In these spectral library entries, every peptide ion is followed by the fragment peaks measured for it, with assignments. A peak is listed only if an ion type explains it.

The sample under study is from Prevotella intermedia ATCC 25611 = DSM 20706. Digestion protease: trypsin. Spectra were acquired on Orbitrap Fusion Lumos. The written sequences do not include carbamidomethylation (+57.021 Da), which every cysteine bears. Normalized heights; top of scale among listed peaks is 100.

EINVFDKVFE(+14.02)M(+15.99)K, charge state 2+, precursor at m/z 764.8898
215.139(100) [a2]
339.166(57) [b3-18]
357.177(54) [b3]
1009.533(44) [y8-64]
129.102(32) [y1-18]
1073.531(31) [y8]
186.123(29) [internal NV-28]
225.123(28) [b2-18]
243.134(25) [b2]
584.275(23) [y4]
294.148(22) [y2]
520.276(18) [y4-64]
1222.644(17) [y10-64]
214.118(16) [internal NV]
862.465(16) [y7-64]
683.344(14) [y5]
926.465(14) [y7]
230.150(13) [y2-64]
147.112(13) [y1]
456.246(13) [b4]
438.235(12) [b4-18]
811.438(12) [y6]
747.439(12) [y6-64]
490.266(12) [internal VFDK]
732.890(11) [p-64^2+]
619.344(10) [y5-64]
120.080(9) [Imm-F]
437.207(9) [y3]
1108.601(9) [y9-64]
1286.640(9) [y10]
612.328(8) [y10-64^2+ isotope]
419.196(8) [y3-18]
130.086(8) [y1-17]
228.134(8) [internal IN]
1172.599(8) [y9]
611.828(7) [y10-64^2+]
391.198(7) [internal FDK]
644.327(7) [y10^2+ isotope]
643.827(7) [y10^2+]
373.208(7) [y3-64]
428.250(7) [a4]
945.504(7) [b8]
537.269(6) [y8^2+]
102.055(6) [a1]
756.385(6) [p-18^2+ isotope]
276.137(5) [y2-18]
244.129(5) [internal DK]
755.885(4) [p-18^2+]
586.805(4) [y9^2+]
390.202(4) [internal VFE(+14.02)]
1092.571(4) [b9]
505.271(3) [y8-64^2+]
476.215(3) [internal NVFD]
361.186(3) [internal NVF]
665.332(3) [y5-18]
247.144(3) [internal VF]
1055.522(3) [y8-18]
603.316(3) [b5]
554.805(3) [y9-64^2+]
291.134(2) [internal FE(+14.02)]
Confidence: fairly high

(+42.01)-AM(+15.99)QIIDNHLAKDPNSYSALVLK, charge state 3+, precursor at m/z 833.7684
1091.610(100) [y10]
243.080(75) [b2-18]
129.102(62) [y1-18]
260.197(59) [y2]
389.149(57) [b3]
261.090(48) [b2]
147.113(47) [y1]
999.537(46) [y18^2+]
197.092(42) [b2-64]
1206.634(40) [y11]
110.071(35) [Imm-H]
1056.078(30) [y19^2+]
1405.768(30) [y13]
371.138(28) [b3-18]
1111.598(28) [y20-17^2+]
480.221(26) [internal IDNH]
359.266(25) [y3]
942.994(25) [y17^2+]
212.103(24) [internal PN]
130.086(24) [y1-17]
502.233(23) [b4]
630.420(22) [y6]
325.151(20) [b3-64]
136.075(20) [Imm-Y]
885.481(20) [y16^2+]
1334.731(19) [y12]
1120.109(19) [y20^2+]
880.513(19) [y8]
299.135(18) [internal PNS]
994.555(17) [y9]
472.350(17) [y4]
276.101(16) [internal M(+15.99)Q]
214.155(15) [internal QI-28]
367.136(14) [internal DNH]
546.309(14) [y10^2+]
1518.849(13) [y14]
484.223(13) [b4-18]
793.482(13) [y7]
543.386(13) [y5]
252.109(12) [internal NH]
991.024(12) [y18-17^2+]
242.150(12) [internal QI]
474.238(12) [a4]
389.185(11) [internal M(+15.99)QI]
828.455(10) [y15^2+]
438.235(9) [b4-64]
281.124(9) [internal PNS-18]
242.186(8) [y2-18]
251.150(8) [internal HL]
1101.564(8) [b10-64]
1165.566(8) [b10]
828.101(8) [p-17^3+]
Confidence: fairly high